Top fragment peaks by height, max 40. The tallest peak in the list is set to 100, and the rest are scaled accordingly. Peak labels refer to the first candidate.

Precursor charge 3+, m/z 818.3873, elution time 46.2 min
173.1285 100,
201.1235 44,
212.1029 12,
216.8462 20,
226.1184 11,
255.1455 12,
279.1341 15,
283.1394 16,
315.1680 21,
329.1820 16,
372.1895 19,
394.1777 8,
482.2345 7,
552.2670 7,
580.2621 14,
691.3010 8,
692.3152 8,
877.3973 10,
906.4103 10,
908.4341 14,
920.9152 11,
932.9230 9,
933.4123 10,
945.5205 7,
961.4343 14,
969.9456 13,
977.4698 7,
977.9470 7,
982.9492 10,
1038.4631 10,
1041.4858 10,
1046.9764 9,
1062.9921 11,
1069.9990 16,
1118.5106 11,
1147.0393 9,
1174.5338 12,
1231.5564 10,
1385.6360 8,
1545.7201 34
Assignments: y4 = 315.1680 | y5 = 372.1895 | y14 = 1545.7201 | y16²⁺ = 877.3973 | y18²⁺ = 969.9456 | y19²⁺ = 1062.9921 | b2 = 201.1235 | b3 = 329.1820 | b8 = 908.4341 | b15²⁺ = 920.9152 | b16²⁺ = 977.4698 | b17²⁺ = 1041.4858 | b18²⁺ = 1069.9990 | b19²⁺ = 1118.5106 | b20²⁺ = 1147.0393 | y18-NH3²⁺ = 961.4343 | a2 = 173.1285 | int GPG = 212.1029 | int PGA = 226.1184 | int QGP = 283.1394
Proposed peptide: SLQWNAAHPEEEREYIQGPGAA (0.99)
Mods: none | Formula: C107H157N31O36 | Theoretical neutral mass: 2452.1408 Da | Precursor neutral mass: 2452.140 Da | Residues whose order the peaks leave open: S1-L2, N5-A6, A7-H8, P9-Y15

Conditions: In terms of species, the sample is from Hermetia illucens. Sample details: material: whole larvae; time: fifth-instar larvae, 24 h after challenge; treatment: untreated control; extract: 8 M urea lysate, ultrafiltration filtrate (peptides). Which protease was used? None; the peptides were measured undigested. Instrument and fragmentation method: Q Exactive HF-X, HCD.